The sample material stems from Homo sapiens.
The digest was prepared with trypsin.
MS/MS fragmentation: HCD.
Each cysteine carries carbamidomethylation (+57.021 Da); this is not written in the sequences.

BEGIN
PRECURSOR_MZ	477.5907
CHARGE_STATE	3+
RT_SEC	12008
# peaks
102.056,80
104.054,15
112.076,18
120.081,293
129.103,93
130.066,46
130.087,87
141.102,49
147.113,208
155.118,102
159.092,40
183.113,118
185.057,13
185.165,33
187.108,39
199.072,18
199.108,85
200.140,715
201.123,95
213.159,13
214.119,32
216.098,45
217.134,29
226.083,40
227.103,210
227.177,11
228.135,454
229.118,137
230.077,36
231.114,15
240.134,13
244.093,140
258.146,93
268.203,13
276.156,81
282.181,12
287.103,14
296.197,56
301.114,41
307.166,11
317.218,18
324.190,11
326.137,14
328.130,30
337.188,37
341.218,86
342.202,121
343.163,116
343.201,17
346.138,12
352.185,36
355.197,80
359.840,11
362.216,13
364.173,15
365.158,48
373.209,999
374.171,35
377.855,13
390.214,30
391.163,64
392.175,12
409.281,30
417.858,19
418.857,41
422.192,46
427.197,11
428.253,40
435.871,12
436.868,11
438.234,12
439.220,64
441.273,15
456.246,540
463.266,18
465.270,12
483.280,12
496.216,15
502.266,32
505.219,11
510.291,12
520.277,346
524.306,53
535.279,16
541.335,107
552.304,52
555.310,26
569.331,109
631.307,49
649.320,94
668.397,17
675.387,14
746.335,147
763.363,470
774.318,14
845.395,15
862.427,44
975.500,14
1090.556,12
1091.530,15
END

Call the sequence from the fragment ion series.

The uncharged mass of the precursor at m/z 477.5907 (3+) is 1429.750 Da.

The y ladder begins at 19.018 (water plus a proton) and is read from the C-terminus:
y1 147.113: +128.095 = K
y2 276.156: +129.043 = E
y3 373.209: +97.053 = P
y4 520.277: +147.068 = F
y5 649.320: +129.043 = E
y6 763.363: +114.043 = N
y7 862.427: +99.064 = V
Between the last y ion and the whole peptide (MH+): 568.33 = an open gap

b series (read from the N-terminus; start 1.007, a proton):
b2 228.135: +227.128 = maybe A + R, or L/I + N, or Q + V; order not shown
b3 341.218: +113.083 = L/I
b4 456.246: +115.028 = D
b5 569.331: +113.085 = L/I
b6 668.397: +99.066 = V

So far the sequence reads (227.128 Da)LDLVNEFPEK, with masses in place of the unread parts. Leu and Ile weigh the same, so both are written L.

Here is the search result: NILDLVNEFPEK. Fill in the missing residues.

The gap of 227.128 is NI, calculated 227.127.
Total: 1429.745 Da calculated, 1429.750 Da from the precursor.

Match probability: 0.99
Peak assignments:
y1 147.113
y2 276.156
y3 373.209
y3++ 187.108
y4 520.277
y5 649.320
y6 763.363
y7 862.427
b2 228.135
b3 341.218
b4 456.246
b5 569.331
b6 668.397
y1-H2O 129.103
y1-NH3 130.087
y2-H2O 258.146
y3-H2O 355.197
y4-H2O 502.266
y5-H2O 631.307
y6-NH3 746.335
b3-NH3 324.190
b4-H2O 438.234
b4-NH3 439.220
b5-NH3 552.304
a2 200.140
a4 428.253
a5 541.335
internal LV-CO 185.165
internal PE-CO 199.108
internal LD-CO 201.123
internal LV 213.159
internal VN 214.119
internal NE-CO 216.098
internal NE-H2O 226.083
internal PE 227.103
internal IL 227.177
internal LD 229.118
internal NE 244.093
internal ILD 342.202
internal VNE 343.163
internal EFP 374.171
internal NEF 391.163
internal LDLV 441.273
immonium E 102.056
immonium F 120.081